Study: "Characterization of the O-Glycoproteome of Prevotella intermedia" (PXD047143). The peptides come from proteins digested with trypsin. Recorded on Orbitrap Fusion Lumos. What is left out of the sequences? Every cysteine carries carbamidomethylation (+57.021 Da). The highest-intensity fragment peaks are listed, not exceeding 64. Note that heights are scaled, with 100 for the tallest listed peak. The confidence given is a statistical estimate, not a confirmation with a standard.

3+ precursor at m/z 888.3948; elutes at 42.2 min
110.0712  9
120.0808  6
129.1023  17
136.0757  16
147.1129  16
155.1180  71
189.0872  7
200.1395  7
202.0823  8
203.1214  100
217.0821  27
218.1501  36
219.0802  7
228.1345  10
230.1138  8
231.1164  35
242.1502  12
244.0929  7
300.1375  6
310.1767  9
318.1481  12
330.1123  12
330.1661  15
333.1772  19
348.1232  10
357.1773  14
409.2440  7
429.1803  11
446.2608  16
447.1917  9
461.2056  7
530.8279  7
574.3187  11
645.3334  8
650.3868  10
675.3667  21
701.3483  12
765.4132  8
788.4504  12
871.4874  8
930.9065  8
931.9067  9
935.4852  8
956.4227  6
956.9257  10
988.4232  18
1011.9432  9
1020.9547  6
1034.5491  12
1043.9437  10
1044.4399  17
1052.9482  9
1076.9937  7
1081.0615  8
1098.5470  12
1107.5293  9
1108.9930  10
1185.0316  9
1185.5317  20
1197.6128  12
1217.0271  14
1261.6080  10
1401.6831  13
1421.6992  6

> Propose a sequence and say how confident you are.
* VMSELQDMDESHYYM[+15.9949]ITQLDAK (almost certain, 99%)

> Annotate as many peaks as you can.
203.12 a2 | 218.15 y2 | 231.12 b2 | 217.08 internal-SE | 675.37 y6 | 1185.53 y20-CH4SO^2+ isotope | 333.18 y3 | 988.42 y16^2+ | 129.10 y1-H2O | 1044.44 y17-NH3^2+ isotope | 136.08 immonium Y | 147.11 y1 | 446.26 y4 | 330.17 internal-SEL | 1217.03 y20^2+ | 357.18 internal-LQD | 1197.61 y10-CH4SO | 242.15 internal-LQ | 788.45 y7 | 1034.55 y9-CH4SO | 1098.55 y9 | 330.11 internal-MSE-H2O | 318.15 b3 | 429.18 b4-H2O | 574.32 y5 | 1043.94 y17-NH3^2+ | 1261.61 y10 | 1108.99 y18^2+ | 956.93 y16-CH4SO^2+ isotope | 348.12 internal-MSE | 447.19 b4 | 110.07 immonium H | 1185.03 y20-CH4SO^2+ | 230.11 internal-TQ | 930.91 y15^2+ | 935.49 y8 | 871.49 y8-CH4SO | 244.09 internal-QD | 189.09 internal-SE-CO | 200.14 y2-H2O | 219.08 internal-MS | 1076.99 y18-CH4SO^2+ | 461.21 internal-MSEL | 300.14 b3-H2O | 956.42 y16-CH4SO^2+ | 1421.70 y12-CH4SO